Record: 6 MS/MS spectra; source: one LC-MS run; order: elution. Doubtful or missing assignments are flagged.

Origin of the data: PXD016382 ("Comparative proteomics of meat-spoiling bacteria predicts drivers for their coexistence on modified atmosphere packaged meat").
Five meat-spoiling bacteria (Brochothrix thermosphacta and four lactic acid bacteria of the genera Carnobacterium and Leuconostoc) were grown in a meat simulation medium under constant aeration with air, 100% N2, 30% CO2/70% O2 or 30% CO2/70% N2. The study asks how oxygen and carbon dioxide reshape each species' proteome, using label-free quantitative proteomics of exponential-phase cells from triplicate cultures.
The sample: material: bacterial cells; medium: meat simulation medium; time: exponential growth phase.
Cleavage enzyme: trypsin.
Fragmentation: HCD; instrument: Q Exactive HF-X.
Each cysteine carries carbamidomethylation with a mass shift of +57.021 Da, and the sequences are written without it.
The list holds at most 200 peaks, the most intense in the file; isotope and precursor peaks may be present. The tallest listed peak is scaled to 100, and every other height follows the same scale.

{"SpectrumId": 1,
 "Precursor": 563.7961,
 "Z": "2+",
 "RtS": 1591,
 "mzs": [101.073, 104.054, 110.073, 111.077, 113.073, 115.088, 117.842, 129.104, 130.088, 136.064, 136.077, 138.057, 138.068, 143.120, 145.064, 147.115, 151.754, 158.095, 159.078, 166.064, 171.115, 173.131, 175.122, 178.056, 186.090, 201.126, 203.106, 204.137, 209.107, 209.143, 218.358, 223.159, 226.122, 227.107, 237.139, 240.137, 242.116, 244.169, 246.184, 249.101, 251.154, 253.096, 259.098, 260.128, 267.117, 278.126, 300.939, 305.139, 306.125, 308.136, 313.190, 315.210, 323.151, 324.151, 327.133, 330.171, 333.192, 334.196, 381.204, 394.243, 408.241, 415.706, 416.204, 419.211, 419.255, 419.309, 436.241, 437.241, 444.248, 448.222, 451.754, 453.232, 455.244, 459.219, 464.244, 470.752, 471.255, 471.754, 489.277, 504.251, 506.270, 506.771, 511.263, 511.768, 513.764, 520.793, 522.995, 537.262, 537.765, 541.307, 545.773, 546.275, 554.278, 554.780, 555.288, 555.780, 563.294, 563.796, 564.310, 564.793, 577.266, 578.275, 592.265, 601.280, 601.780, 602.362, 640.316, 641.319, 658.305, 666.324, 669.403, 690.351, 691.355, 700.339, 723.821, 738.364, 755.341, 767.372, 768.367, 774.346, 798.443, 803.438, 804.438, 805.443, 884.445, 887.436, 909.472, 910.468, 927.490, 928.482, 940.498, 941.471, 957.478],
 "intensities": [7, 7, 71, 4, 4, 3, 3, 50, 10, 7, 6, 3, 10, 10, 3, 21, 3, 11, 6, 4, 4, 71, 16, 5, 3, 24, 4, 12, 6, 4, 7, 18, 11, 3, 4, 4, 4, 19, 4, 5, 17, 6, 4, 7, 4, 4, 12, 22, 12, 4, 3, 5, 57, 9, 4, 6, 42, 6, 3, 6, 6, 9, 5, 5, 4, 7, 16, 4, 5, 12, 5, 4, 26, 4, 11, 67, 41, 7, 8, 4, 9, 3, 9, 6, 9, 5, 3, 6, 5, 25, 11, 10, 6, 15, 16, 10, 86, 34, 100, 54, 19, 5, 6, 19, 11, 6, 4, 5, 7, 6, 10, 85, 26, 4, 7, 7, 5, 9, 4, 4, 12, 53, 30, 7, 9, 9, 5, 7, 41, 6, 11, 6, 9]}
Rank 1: NAHIIEDGTR with an M+1 precursor
Certainty: confident
Organism: Carnobacterium divergens
Observed mass: 1125.578 Da (M+1 peak)
Peaks accounted for: 175.122: y1 | 333.192: y3 | 448.222: y4 | 577.266: y5 | 690.351: y6 | 803.438: y7 | 940.498: y8 | 470.752: y8 2+ | 506.270: y9 2+ | 186.090: b2 | 323.151: b3 | 305.139: b3-H2O | 306.125: b3-NH3 | 419.211: b4-NH3 | 158.095: a2 | 554.780: precursor-NH3 2+ | 563.294: precursor 2+ | 471.255: int(IIED) | 110.073: imm. H | 111.077: imm. H M+1 | 324.151: b3 M+1 | 334.196: y3 M+1 | 506.771: y9 2+ M+1 | 563.796: precursor 2+ M+1 | 578.275: y5 M+1 | 691.355: y6 M+1 | 804.438: y7 M+1 | 805.443: y7 M+2

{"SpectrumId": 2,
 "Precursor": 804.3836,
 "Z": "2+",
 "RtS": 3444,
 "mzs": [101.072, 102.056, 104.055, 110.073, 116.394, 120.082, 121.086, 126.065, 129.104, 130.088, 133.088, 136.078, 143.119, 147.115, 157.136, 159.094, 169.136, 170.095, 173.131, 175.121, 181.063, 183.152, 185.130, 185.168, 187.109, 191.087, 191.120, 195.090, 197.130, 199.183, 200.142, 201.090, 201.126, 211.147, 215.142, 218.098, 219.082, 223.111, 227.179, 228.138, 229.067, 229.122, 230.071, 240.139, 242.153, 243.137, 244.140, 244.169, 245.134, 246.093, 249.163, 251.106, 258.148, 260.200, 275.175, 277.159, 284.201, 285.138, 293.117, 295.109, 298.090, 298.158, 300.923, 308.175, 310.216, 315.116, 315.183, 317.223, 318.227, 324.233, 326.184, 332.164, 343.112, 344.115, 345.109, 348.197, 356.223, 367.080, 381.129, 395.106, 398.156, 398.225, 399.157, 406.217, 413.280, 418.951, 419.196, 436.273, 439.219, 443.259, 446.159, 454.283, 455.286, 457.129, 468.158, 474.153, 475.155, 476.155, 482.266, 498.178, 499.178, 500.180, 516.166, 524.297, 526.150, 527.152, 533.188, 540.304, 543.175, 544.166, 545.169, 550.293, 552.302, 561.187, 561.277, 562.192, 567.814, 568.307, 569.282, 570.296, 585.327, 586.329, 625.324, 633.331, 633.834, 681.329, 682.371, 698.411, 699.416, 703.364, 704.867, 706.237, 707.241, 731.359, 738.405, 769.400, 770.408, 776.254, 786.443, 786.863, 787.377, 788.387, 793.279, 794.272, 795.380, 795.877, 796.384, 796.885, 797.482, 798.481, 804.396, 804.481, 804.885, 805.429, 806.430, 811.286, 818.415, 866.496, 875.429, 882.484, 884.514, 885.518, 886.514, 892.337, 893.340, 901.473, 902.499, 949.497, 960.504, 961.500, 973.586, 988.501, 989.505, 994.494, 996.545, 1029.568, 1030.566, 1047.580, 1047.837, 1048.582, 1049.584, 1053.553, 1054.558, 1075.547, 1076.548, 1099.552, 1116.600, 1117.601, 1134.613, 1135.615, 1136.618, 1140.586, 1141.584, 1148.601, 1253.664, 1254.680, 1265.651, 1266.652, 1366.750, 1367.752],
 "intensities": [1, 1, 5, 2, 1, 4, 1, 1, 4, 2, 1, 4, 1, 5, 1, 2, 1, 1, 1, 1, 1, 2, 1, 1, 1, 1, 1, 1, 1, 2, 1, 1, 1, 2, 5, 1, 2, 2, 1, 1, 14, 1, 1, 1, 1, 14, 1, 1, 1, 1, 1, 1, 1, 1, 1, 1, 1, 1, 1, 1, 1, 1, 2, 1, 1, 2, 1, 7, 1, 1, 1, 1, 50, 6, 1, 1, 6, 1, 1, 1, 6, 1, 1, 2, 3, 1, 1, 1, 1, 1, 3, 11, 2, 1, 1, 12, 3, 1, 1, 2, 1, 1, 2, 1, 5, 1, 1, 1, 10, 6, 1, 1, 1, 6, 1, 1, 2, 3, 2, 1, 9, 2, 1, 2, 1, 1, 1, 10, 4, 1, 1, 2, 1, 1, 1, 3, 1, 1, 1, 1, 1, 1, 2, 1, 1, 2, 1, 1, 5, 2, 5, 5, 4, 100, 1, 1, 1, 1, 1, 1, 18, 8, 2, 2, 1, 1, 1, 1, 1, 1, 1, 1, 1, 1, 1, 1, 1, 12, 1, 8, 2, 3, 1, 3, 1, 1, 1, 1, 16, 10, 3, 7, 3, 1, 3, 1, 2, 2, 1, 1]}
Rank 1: MN(-nh3)NMSYSVLMHGLK
Certainty: doubtful
Lower-ranked matches: MNN(-nh3)MSYSVLMHGLK [doubtful]
The doubt is over which residue is modified.
Observed mass: 1606.753 Da
Peaks accounted for (top candidate): 147.115: y1 | 260.200: y2 | 317.223: y3 | 454.283: y4 | 585.327: y5 | 698.411: y6 | 797.482: y7 | 884.514: y8 | 1047.580: y9 | 524.297: y9 2+ | 1134.613: y10 | 567.814: y10 2+ | 1265.651: y11 | 633.331: y11 2+ | 229.067: b2 | 343.112: b3 | 474.153: b4 | 561.187: b5 | 811.286: b7 | 129.104: y1-H2O | 130.088: y1-NH3 | 436.273: y4-H2O | 866.496: y8-H2O | 1029.568: y9-H2O | 1116.600: y10-H2O | 457.129: b4-NH3 | 543.175: b5-H2O | 544.166: b5-NH3 | 706.237: b6-H2O | 793.279: b7-H2O | 892.337: b8-H2O | 315.116: a3 | 446.159: a4 | 533.188: a5 | 795.380: precursor-H2O 2+ | 795.877: precursor-NH3 2+ | 187.109: int(SV) | 191.087: int(MS-CO) | 195.090: int(HG) | 218.098: int(NM-CO) | 219.082: int(MS) | 223.111: int(SY-CO) | 245.134: int(LM) | 246.093: int(NM) | 251.106: int(SY) | 308.175: int(HGL) | 439.219: int(LMHG) | 104.055: imm. M | 110.073: imm. H | 136.078: imm. Y | 230.071: b2 M+1 | 318.227: y3 M+1 | 344.115: b3 M+1 | 455.286: y4 M+1 | 475.155: b4 M+1 | 476.155: b4 M+2 | 545.169: b5-NH3 M+1 | 562.192: b5 M+1 | 586.329: y5 M+1 | 633.834: y11 2+ M+1 | 699.416: y6 M+1 | 707.241: b6-H2O M+1 | 796.384: precursor-NH3 2+ M+1 | 796.885: precursor-NH3 2+ M+2 | 798.481: y7 M+1 | 885.518: y8 M+1 | 886.514: y8 M+2 | 893.340: b8-H2O M+1 | 1030.566: y9-H2O M+1 | 1048.582: y9 M+1 | 1049.584: y9 M+2 | 1117.601: y10-H2O M+1 | 1135.615: y10 M+1 | 1136.618: y10 M+2 | 1266.652: y11 M+1

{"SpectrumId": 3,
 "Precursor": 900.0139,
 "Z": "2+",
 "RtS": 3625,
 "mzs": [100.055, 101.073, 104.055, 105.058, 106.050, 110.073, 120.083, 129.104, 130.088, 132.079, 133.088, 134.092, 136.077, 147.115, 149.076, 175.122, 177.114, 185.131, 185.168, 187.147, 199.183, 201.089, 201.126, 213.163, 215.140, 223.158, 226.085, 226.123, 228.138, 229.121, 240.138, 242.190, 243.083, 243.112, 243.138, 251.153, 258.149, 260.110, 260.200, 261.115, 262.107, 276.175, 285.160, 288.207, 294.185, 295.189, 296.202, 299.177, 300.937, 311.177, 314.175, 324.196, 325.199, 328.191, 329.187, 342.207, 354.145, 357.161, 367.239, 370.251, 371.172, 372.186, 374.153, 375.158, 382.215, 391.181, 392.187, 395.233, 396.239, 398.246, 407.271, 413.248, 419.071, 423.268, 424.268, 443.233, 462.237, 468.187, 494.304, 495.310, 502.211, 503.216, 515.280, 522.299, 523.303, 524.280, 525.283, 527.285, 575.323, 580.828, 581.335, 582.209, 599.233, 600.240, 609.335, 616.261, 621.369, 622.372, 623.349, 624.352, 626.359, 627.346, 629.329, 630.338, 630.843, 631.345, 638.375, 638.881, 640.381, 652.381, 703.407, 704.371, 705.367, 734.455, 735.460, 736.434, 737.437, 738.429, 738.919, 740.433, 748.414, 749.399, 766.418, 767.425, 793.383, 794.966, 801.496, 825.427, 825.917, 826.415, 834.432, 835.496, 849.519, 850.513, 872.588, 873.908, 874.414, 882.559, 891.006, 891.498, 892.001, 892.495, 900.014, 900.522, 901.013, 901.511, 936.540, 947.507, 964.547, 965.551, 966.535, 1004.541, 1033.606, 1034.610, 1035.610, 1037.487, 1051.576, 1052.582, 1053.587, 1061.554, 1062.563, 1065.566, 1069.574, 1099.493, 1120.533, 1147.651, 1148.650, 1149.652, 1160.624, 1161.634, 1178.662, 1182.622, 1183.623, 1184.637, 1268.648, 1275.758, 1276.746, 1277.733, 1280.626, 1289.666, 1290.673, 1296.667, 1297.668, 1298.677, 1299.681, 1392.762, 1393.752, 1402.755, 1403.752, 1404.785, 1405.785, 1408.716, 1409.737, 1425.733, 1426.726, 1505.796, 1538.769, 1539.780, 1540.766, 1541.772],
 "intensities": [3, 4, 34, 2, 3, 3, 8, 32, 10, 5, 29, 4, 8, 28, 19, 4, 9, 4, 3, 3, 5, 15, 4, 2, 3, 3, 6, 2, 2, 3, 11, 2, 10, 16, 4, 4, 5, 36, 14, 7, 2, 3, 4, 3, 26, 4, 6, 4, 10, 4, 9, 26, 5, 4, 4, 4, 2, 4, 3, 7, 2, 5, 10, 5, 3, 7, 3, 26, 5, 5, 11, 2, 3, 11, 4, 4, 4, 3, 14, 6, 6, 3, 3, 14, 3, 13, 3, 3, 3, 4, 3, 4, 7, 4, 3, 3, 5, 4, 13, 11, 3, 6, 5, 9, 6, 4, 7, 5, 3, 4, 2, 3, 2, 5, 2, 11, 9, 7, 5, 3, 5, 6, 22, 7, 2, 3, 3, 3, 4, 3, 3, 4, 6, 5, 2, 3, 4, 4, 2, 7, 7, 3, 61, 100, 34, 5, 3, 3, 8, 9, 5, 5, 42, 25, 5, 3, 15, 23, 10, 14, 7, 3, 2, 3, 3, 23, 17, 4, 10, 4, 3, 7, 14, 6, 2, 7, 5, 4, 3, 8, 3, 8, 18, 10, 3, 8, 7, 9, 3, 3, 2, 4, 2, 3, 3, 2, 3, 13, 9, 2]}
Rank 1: (pyro)-EVIAEKNPTTLVDIFK
Certainty: leaning
Observed mass: 1798.013 Da
Peaks accounted for: 147.115: y1 | 294.185: y2 | 407.271: y3 | 522.299: y4 | 621.369: y5 | 734.455: y6 | 835.496: y7 | 1033.606: y9 | 1147.651: y10 | 1275.758: y11 | 638.375: y11 2+ | 1404.785: y12 | 794.966: y14 2+ | 324.196: b3 | 395.233: b4 | 524.280: b5 | 652.381: b6 | 766.418: b7 | 1065.566: b10 | 1178.662: b11 | 1277.733: b12 | 1392.762: b13 | 129.104: y1-H2O | 130.088: y1-NH3 | 276.175: y2-H2O | 748.414: b7-H2O | 749.399: b7-NH3 | 580.828: b11-H2O 2+ | 296.202: a3 | 367.239: a4 | 738.429: a7 | 891.006: precursor-H2O 2+ | 891.498: precursor-NH3 2+ | 900.014: precursor 2+ | 311.177: int(AEK-H2O) | 314.175: int(IAE) | 328.191: int(LVD) | 329.187: int(AEK) | 443.233: int(AEKN) | 627.346: int(PTTLVD) | 120.083: imm. F | 295.189: y2 M+1 | 325.199: b3 M+1 | 396.239: b4 M+1 | 523.303: y4 M+1 | 525.283: b5 M+1 | 581.335: b11-H2O 2+ M+1 | 622.372: y5 M+1 | 638.881: y11 2+ M+1 | 735.460: y6 M+1 | 767.425: b7 M+1 | 892.001: precursor-NH3 2+ M+1 | 892.495: precursor-NH3 2+ M+2 | 900.522: precursor 2+ M+1 | 1034.610: y9 M+1 | 1035.610: y9 M+2 | 1148.650: y10 M+1 | 1149.652: y10 M+2 | 1405.785: y12 M+1

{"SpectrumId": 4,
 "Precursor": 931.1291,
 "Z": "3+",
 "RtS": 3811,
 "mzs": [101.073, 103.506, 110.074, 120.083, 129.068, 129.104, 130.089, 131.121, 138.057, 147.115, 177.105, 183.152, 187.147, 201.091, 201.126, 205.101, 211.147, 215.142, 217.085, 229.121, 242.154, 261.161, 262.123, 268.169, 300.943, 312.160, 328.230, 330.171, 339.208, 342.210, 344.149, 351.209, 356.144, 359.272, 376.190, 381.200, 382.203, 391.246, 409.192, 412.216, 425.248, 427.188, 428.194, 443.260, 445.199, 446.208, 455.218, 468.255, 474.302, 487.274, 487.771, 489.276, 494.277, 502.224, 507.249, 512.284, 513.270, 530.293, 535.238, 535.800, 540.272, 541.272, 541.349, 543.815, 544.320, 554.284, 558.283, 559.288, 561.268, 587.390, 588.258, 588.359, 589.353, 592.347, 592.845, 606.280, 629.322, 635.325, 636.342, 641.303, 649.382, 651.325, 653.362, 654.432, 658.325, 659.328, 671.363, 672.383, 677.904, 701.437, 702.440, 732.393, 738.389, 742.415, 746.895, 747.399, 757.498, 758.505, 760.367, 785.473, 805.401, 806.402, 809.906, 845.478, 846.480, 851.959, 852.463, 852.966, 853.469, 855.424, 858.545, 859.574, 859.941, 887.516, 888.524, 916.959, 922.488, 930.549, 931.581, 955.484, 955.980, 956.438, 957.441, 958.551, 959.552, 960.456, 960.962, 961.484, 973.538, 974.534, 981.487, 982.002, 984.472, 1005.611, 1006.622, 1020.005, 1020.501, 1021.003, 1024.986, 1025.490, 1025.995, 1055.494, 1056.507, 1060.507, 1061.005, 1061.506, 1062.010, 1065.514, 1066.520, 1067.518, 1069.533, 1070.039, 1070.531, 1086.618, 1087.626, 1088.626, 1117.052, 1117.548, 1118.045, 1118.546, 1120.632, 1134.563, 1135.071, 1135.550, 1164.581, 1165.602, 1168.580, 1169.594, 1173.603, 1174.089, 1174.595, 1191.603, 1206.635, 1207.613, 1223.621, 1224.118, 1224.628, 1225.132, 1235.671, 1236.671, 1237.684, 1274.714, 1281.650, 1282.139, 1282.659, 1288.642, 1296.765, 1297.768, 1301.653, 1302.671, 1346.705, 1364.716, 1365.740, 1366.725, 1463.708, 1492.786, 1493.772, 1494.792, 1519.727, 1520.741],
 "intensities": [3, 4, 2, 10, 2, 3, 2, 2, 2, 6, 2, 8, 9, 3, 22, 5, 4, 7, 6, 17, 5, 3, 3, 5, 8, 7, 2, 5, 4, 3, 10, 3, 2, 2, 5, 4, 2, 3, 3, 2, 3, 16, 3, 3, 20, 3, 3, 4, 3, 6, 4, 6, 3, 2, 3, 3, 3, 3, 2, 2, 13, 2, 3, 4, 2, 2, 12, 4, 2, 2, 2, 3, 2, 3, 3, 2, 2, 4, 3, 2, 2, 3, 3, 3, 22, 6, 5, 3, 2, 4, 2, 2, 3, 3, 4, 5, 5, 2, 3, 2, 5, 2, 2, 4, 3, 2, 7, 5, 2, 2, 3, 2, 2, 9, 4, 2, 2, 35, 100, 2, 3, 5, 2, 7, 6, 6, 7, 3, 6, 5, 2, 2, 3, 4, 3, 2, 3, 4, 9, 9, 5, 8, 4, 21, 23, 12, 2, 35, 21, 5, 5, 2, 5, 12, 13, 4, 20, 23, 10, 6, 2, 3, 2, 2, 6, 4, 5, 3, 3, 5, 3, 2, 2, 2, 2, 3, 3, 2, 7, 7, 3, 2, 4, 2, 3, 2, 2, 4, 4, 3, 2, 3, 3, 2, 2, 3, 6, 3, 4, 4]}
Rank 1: DLDTLLAESDVVSMHVPYFPGQNDK with an M+1 precursor
Certainty: confident
Organism: Carnobacterium divergens
Observed mass: 2790.365 Da (M+1 peak)
Peaks accounted for: 147.115: y1 | 376.190: y3 | 561.268: y5 | 658.325: y6 | 805.401: y7 | 1065.514: y9 | 1164.581: y10 | 1301.653: y11 | 651.325: y11 2+ | 1519.727: y13 | 760.367: y13 2+ | 809.906: y14 2+ | 916.959: y16 2+ | 960.456: y17 2+ | 1024.986: y18 2+ | 1060.507: y19 2+ | 1117.052: y20 2+ | 1173.603: y21 2+ | 1224.118: y22 2+ | 229.121: b2 | 344.149: b3 | 445.199: b4 | 558.283: b5 | 671.363: b6 | 742.415: b7 | 129.104: y1-H2O | 130.089: y1-NH3 | 641.303: y6-NH3 | 427.188: b4-H2O | 540.272: b5-H2O | 653.362: b6-H2O | 1055.494: b10-H2O | 201.126: a2 | 530.293: a5 | 187.147: int(TL-CO) | 201.091: int(AE) | 215.142: int(TL) | 217.085: int(DT) | 312.160: int(LDT-H2O) | 328.230: int(TLL) | 330.171: int(LDT) | 356.144: int(SMH) | 101.073: imm. Q | 110.074: imm. H | 120.083: imm. F | 428.194: b4-H2O M+1 | 541.272: b5-H2O M+1 | 559.288: b5 M+1 | 659.328: y6 M+1 | 806.402: y7 M+1 | 960.962: y17 2+ M+1 | 1025.490: y18 2+ M+1 | 1025.995: y18 2+ M+2 | 1056.507: b10-H2O M+1 | 1061.005: y19 2+ M+1 | 1061.506: y19 2+ M+2 | 1062.010: y19 2+ M+3 | 1066.520: y9 M+1 | 1067.518: y9 M+2 | 1117.548: y20 2+ M+1 | 1118.045: y20 2+ M+2 | 1118.546: y20 2+ M+3 | 1224.628: y22 2+ M+1 | 1225.132: y22 2+ M+2 | 1520.741: y13 M+1

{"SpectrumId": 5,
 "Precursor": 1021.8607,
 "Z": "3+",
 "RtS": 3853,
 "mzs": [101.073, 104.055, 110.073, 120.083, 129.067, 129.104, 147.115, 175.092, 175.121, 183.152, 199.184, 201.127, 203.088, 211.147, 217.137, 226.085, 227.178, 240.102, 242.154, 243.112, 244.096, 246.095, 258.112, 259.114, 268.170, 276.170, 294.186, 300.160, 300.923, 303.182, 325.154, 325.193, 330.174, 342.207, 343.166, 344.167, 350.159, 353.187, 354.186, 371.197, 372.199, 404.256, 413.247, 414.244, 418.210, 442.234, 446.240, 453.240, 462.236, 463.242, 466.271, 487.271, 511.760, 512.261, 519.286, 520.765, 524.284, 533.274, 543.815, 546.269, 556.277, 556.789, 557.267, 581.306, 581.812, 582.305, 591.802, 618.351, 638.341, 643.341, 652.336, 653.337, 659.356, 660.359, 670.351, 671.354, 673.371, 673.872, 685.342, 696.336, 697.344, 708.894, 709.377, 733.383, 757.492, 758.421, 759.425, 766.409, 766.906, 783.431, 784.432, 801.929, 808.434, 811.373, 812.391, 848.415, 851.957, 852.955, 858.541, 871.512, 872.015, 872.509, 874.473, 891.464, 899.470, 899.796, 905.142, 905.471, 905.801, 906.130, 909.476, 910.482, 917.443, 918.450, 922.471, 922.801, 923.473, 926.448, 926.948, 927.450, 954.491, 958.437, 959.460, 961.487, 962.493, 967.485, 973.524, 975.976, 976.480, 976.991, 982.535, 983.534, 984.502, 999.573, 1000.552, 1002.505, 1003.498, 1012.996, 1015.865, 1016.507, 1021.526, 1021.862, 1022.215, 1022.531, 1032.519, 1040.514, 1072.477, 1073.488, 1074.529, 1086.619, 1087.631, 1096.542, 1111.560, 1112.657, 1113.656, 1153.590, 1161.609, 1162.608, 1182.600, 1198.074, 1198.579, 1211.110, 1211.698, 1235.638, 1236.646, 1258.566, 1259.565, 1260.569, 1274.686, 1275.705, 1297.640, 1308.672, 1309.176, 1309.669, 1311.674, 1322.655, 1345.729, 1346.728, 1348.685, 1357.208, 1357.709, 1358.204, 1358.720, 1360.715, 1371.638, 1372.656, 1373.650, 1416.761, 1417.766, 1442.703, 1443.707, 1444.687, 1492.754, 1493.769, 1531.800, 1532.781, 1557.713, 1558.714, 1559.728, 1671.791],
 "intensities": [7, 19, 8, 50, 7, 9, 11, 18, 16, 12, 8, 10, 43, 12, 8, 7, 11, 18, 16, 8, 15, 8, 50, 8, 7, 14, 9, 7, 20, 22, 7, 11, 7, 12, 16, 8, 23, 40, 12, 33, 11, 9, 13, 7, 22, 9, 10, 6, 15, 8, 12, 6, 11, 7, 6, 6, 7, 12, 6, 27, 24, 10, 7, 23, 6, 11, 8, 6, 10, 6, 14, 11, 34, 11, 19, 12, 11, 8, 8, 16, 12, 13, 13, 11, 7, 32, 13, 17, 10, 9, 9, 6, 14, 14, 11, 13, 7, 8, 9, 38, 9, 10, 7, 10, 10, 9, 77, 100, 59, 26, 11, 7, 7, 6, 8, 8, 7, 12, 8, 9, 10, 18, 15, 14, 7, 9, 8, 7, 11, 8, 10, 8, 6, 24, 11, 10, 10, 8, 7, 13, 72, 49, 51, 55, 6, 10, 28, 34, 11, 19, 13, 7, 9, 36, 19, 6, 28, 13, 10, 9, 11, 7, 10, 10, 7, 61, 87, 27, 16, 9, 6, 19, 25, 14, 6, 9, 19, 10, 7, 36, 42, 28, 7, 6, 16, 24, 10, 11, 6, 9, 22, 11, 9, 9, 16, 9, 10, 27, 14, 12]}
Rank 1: MAFPPVTQDAVTMAAN(deam)AALSLLDDVDKEK with an M+1 precursor
Certainty: fairly confident
Organism: Carnobacterium divergens
Observed mass: 3062.560 Da (M+1 peak)
Peaks accounted for: 147.115: y1 | 404.256: y3 | 519.286: y4 | 618.351: y5 | 733.383: y6 | 848.415: y7 | 961.487: y8 | 1161.609: y10 | 581.306: y10 2+ | 1274.686: y11 | 1345.729: y12 | 673.371: y12 2+ | 1416.761: y13 | 708.894: y13 2+ | 1531.800: y14 | 766.409: y14 2+ | 801.929: y15 2+ | 1308.672: y25 2+ | 1357.208: y26 2+ | 905.142: y26 3+ | 203.088: b2 | 350.159: b3 | 643.341: b6 | 129.104: y1-H2O | 1348.685: y26-NH3 2+ | 1040.514: b10-H2O | 1371.638: b13-H2O | 1372.656: b13-NH3 | 1442.703: b14-H2O | 1443.707: b14-NH3 | 175.092: a2 | 1021.526: precursor 3+ | 258.112: int(AAN(deam)) | 294.186: int(PPV) | 342.207: int(LLD) | 371.197: int(N(deam)AAL) | 101.073: imm. Q | 104.055: imm. M | 120.083: imm. F | 259.114: int(AAN(deam)) M+1 | 372.199: int(N(deam)AAL) M+1 | 581.812: y10 2+ M+1 | 673.872: y12 2+ M+1 | 766.906: y14 2+ M+1 | 905.471: y26 3+ M+1 | 905.801: y26 3+ M+2 | 906.130: y26 3+ M+3 | 962.493: y8 M+1 | 1021.862: precursor 3+ M+1 | 1162.608: y10 M+1 | 1309.176: y25 2+ M+1 | 1309.669: y25 2+ M+2 | 1346.728: y12 M+1 | 1357.709: y26 2+ M+1 | 1358.204: y26 2+ M+2 | 1373.650: b13-NH3 M+1 | 1417.766: y13 M+1

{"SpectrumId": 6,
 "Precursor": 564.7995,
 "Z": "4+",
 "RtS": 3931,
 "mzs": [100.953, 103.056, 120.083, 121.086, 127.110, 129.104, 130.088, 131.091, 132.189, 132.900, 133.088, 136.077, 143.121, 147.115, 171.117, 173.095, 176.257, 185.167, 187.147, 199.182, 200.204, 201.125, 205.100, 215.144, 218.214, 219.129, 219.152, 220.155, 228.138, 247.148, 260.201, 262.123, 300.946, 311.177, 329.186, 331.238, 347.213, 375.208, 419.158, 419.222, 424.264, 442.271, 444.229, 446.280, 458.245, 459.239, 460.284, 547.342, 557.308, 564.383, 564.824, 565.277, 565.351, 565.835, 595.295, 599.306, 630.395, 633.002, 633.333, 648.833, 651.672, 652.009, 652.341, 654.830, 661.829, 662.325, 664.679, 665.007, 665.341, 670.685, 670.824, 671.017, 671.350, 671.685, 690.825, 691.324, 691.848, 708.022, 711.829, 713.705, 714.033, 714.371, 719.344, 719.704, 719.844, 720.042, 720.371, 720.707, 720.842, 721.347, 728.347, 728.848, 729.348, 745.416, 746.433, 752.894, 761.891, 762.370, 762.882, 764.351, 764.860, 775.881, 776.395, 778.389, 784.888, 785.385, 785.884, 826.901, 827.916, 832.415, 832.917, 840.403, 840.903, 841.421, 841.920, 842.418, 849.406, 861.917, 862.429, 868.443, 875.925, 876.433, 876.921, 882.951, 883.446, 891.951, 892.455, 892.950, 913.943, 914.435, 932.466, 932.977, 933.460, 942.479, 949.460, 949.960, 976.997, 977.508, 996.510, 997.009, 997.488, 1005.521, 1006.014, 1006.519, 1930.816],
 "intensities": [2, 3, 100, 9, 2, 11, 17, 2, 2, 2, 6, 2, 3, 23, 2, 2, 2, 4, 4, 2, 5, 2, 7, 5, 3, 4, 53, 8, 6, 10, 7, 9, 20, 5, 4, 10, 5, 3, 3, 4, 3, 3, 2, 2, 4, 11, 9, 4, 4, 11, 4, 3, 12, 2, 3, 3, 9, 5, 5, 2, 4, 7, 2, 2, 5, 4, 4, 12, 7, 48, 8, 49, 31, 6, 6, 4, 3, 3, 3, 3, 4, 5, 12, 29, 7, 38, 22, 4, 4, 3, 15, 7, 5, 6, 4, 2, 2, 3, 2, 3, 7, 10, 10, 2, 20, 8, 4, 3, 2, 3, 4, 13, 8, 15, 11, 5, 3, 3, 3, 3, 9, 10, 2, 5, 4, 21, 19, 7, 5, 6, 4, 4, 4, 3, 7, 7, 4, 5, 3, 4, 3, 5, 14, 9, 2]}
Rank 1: VFGGLTLLDTLQSQDGIEALK with a calcium ion in place of two protons (+37.947 Da) (unlocalised)
Certainty: fairly confident
Organism: Carnobacterium divergens
Observed mass: 2255.169 Da
Peaks accounted for: 147.115: y1 | 260.201: y2 | 331.238: y3 | 460.284: y4 | 630.395: y6 | 745.416: y7 | 728.347: y13 2+ | 784.888: y14 2+ | 841.421: y15 2+ | 891.951: y16 2+ | 976.997: y18 2+ | 1005.521: y19 2+ | 247.148: b2 | 129.104: y1-H2O | 130.088: y1-NH3 | 442.271: y4-H2O | 719.344: y13-H2O 2+ | 775.881: y14-H2O 2+ | 832.415: y15-H2O 2+ | 832.917: y15-NH3 2+ | 882.951: y16-H2O 2+ | 996.510: y19-H2O 2+ | 557.308: b6-H2O | 219.152: a2 | 143.121: int(GL-CO) | 171.117: int(GL) | 187.147: int(LT-CO) | 205.100: int(FG) | 215.144: int(LT) | 228.138: int(GGL) | 262.123: int(FGG) | 311.177: int(LQS-H2O) | 329.186: int(LQS) | 375.208: int(FGGL) | 120.083: imm. F | 121.086: imm. F M+1 | 131.091: y1-NH3 M+1 | 220.155: a2 M+1 | 719.844: y13-H2O 2+ M+1 | 728.848: y13 2+ M+1 | 729.348: y13 2+ M+2 | 785.385: y14 2+ M+1 | 785.884: y14 2+ M+2 | 841.920: y15 2+ M+1 | 842.418: y15 2+ M+2 | 883.446: y16-H2O 2+ M+1 | 892.455: y16 2+ M+1 | 892.950: y16 2+ M+2 | 997.009: y19-H2O 2+ M+1